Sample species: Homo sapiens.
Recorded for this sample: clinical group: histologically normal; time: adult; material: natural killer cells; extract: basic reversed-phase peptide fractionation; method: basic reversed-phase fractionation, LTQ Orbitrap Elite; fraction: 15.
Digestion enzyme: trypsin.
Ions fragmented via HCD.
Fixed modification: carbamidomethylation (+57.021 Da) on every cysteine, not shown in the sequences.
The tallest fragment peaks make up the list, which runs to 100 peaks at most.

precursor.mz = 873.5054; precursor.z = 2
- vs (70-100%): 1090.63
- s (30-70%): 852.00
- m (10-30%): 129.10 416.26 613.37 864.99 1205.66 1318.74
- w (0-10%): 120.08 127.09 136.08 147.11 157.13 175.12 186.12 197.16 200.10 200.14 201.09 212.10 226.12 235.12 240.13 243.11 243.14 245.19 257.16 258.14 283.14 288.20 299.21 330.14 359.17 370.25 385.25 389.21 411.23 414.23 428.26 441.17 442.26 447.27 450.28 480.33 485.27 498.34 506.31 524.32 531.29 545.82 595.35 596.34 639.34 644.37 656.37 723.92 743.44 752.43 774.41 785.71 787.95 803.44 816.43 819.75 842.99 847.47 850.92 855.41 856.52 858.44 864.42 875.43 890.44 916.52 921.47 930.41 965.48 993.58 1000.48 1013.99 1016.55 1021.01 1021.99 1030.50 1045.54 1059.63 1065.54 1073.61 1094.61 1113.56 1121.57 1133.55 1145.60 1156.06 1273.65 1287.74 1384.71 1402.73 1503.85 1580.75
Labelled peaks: 175.12 -> y1 +R, 288.20 -> y2 +L, 416.26 -> y3 +Q, 531.29 -> y4 +D, 644.37 -> y5 +L, 743.44 -> y6 +V, 856.52 -> y7 +L, 993.58 -> y8 +H, 1090.63 -> y9 +P, 545.82 -> y9²⁺, 1205.66 -> y10 +D, 1318.74 -> y11 +L, 723.92 -> y12²⁺ +K, 1503.85 -> y13 +G, 752.43 -> y13²⁺, 787.95 -> y14²⁺ +A, 243.14 -> b2 +(+43.01)-KA, 428.26 -> b4 +GK, 656.37 -> b6 +LD, 1073.61 -> y9-NH3, 226.12 -> b2-NH3, 283.14 -> b3-NH3, 411.23 -> b4-NH3, 524.32 -> b5-NH3, 639.34 -> b6-NH3, 864.99 -> precursor-NH3²⁺, 186.12 -> int(GK), 235.12 -> int(PH), 257.16 -> int(AGK), 299.21 -> int(GKL), 370.25 -> int(AGKL), 414.23 -> int(GKLD), 447.27 -> int(PHLV)
Best match: (+43.01)-KAGKLDPHLVLDQLR
Estimated probability: 99%
Mods: carbamylation on the N-terminus; Molecular formula: C77H132N24O22; Monoisotopic mass: 1744.9948 Da; Source protein: Myosin-9 (MYH9, P35579); Position in protein: 679-693; Organism: Homo sapiens; Order not shown by the fragments: none